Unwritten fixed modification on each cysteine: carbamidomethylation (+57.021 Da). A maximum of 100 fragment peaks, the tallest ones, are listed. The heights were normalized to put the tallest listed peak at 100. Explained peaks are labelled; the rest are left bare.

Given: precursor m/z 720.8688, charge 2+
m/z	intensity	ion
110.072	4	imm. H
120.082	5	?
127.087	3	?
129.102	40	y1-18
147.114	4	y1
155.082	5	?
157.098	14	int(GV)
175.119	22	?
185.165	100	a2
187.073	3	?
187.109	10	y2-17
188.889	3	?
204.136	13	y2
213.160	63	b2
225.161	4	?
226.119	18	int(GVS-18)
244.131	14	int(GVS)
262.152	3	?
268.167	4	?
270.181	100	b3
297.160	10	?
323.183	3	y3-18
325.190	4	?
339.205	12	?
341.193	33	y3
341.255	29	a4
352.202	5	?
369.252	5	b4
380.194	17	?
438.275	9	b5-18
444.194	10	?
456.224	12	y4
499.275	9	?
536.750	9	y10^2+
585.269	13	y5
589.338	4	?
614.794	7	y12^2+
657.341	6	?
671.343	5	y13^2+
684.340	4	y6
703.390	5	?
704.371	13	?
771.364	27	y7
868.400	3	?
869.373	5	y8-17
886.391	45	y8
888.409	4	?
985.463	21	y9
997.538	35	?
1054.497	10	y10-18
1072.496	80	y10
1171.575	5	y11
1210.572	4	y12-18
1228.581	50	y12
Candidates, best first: {"VLGVSVDSVEDHGK": 0.99}
Modified residues: none | Theoretical neutral mass: 1439.7256 Da | Precursor mass error: -1.8 ppm | Share of listed intensity explained: 80% | Cleavages seen: 13 of 13 | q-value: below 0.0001 | Source protein: Thioredoxin peroxidase (Pden_2756, A1B5P6) | Taxon: Paracoccus denitrificans

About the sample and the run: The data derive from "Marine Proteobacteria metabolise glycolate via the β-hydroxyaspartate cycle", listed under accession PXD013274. The analysed material came from Paracoccus denitrificans PD1222. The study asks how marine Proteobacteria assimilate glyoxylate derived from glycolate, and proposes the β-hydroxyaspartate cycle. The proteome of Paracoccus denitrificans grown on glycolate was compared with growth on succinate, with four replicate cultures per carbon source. Conditions of this sample: strain: PD1222; material: cells; time: mid-exponential phase; extract: SDS lysate, tryptic peptides (SP3). Proteolysis was carried out with trypsin. Instrument | Q Exactive.